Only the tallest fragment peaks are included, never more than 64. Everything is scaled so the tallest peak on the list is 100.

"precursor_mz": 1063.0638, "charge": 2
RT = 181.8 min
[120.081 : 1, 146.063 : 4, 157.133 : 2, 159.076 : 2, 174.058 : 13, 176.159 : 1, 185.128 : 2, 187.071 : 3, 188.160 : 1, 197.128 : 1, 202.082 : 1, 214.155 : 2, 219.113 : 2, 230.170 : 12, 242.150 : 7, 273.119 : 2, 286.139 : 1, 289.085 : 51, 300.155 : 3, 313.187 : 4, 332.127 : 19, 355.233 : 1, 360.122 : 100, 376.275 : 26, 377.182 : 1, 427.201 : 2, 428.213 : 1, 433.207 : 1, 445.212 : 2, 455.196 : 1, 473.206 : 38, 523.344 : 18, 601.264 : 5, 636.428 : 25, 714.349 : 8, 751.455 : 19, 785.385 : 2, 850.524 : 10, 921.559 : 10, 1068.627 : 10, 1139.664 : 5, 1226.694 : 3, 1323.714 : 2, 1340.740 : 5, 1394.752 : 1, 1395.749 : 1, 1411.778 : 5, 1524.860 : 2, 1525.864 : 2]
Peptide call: (ac)-MDALQLANSAFAVDLFK(tmt), very strong
Mods: acetylation on the N-terminus and a TMT 6/10/11-plex tag on K17; Molecular formula: C94[13C]4H154N21[15N]O28S; Calculated mass: 2124.1128 Da; Explained intensity: 99%; Bond coverage: 16 of 16; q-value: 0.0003; From protein: Serpin B5 (SERPINB5, P36952); Location: 1-17; Species: Homo sapiens; Observed mass: 2124.113 Da
Marked peaks: b3 = 360.122, b2 = 289.085, b4 = 473.206, y1 = 376.275, y3 = 636.428, y4 = 751.455, a3 = 332.127, y2 = 523.344, b1 = 174.058, tag ion = 230.170, y7 = 1068.627, y5 = 850.524, y6 = 921.559, b6 = 714.349, int(LQ) = 242.150, b5 = 601.264, y10 = 1340.740, y11 = 1411.778, y8 = 1139.664, a1 = 146.063, int(ALQ) = 313.187, y9 = 1226.694, int(DA) = 187.071, int(DAL) = 300.155, int(LQ-CO) = 214.155, int(ANS) = 273.119, int(AF) = 219.113, int(AL) = 185.128, int(SA) = 159.076, y10-NH3 = 1323.714, y12 iso1 = 1525.864, y12 = 1524.860, b7 = 785.385, int(AL-CO) = 157.133, a4 = 445.212, int(DALQ) = 428.213, b4-H2O = 455.196, y11-NH3 = 1394.752, y11-NH3 iso1 = 1395.749, int(LQL) = 355.233, int(FAVD) = 433.207, int(NS) = 202.082, imm F = 120.081, int(AVD) = 286.139, int(SAFA) = 377.182

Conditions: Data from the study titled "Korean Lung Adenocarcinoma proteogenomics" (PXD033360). Sample species: Homo sapiens. The sample: material: lung tissue; clinical group: never-smoker lung adenocarcinoma without EGFR or ALK alteration; extract: tryptic peptides, high-pH reversed-phase fraction, global proteome; fraction: 8. Cleaved with trypsin. Fragment spectra were generated by HCD and measured on Q Exactive.